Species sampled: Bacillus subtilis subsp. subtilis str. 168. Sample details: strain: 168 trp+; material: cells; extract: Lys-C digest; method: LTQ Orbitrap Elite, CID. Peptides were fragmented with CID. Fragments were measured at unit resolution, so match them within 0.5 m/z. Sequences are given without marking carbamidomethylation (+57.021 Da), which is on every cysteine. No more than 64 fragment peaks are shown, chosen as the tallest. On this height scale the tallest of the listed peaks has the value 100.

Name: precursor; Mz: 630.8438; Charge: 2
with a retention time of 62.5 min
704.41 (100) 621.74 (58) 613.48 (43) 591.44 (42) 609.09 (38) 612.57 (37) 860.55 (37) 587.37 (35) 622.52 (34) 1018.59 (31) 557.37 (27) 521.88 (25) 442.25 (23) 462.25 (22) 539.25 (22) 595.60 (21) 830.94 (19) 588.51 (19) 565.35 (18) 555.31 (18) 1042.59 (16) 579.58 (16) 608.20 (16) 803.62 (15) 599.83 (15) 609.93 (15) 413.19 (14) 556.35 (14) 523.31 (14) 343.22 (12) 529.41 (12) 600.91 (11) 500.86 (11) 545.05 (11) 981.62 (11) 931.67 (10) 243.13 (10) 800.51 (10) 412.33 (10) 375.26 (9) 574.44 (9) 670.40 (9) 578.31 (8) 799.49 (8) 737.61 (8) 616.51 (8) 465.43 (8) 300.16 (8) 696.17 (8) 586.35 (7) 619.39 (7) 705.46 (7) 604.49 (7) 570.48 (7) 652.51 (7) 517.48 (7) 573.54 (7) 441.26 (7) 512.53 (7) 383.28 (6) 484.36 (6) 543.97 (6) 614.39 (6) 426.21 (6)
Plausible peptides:
1. LESAGVIESRSL - confident, 99%
PTMs: none; Elemental formula: C53H93N15O20; Precursor mass error: +0.7 ppm; Backbone bonds with an ion: 9 of 11; Protein: Global transcriptional regulator CodY (codY, P39779); Residues: 224-235; Observed mass: 1259.673 Da; Cleavage: one end was not made by the enzyme; Residues whose order the peaks leave open: L1-E2, S11-L12
Assignments: 243.13 (b2), 375.26 (y3), 383.28 (b4-H2O), 441.26 (b5-NH3), 462.25 (y4), 521.88 (b10^2), 539.25 (b6-H2O), 557.37 (b6), 565.35 (b11^2 or y11-H2O^2), 591.44 (y5), 621.74 (precursor-H2O^2), 652.51 (b7-H2O), 670.40 (b7), 704.41 (y6), 705.46 (y6 iso1), 799.49 (b8), 803.62 (y7), 860.55 (y8), 931.67 (y9), 1018.59 (y10), 1042.59 (b10)